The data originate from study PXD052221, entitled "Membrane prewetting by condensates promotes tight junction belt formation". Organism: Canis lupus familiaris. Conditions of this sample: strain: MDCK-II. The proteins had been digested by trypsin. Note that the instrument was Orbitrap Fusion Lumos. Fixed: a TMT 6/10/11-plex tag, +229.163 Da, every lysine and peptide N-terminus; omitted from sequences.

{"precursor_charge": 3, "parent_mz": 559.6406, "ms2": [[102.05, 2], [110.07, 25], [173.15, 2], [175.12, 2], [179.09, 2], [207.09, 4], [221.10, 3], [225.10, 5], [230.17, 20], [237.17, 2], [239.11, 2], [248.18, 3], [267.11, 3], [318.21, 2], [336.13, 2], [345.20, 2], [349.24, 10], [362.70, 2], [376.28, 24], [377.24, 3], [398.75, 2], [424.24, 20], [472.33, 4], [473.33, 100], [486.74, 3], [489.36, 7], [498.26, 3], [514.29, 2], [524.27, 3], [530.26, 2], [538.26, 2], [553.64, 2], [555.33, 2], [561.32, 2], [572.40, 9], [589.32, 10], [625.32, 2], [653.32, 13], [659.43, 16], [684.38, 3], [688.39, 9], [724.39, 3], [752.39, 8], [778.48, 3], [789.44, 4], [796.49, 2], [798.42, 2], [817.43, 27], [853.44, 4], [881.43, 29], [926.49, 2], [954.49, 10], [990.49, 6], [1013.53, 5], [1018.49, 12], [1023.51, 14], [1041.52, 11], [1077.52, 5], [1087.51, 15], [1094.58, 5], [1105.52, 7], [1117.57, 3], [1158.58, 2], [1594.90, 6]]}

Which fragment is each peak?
[(102.05, "imm(E)"), (110.07, "imm(H)"), (207.09, "HS-H2O internal"), (225.10, "HS internal"), (230.17, "tag ion"), (237.17, "y2++"), (239.11, "EH-CO internal"), (267.11, "EH internal"), (349.24, "a1"), (376.28, "y1"), (377.24, "b1"), (398.75, "y5++"), (473.33, "y2"), (524.27, "b2"), (553.64, "prec-H2O+++"), (572.40, "y3"), (589.32, "b3-CH4SO"), (625.32, "a3"), (653.32, "b3"), (659.43, "y4"), (688.39, "b4-CH4SO"), (724.39, "a4"), (752.39, "b4"), (778.48, "y5-H2O"), (796.49, "y5"), (817.43, "b5-CH4SO"), (853.44, "a5"), (881.43, "b5"), (954.49, "b6-CH4SO"), (990.49, "a6"), (1018.49, "b6"), (1041.52, "b7-CH4SO"), (1077.52, "a7"), (1087.51, "b7-H2O"), (1105.52, "b7")]

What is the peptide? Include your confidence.
#1 FM[Oxidation]EVEHSVPK [99%]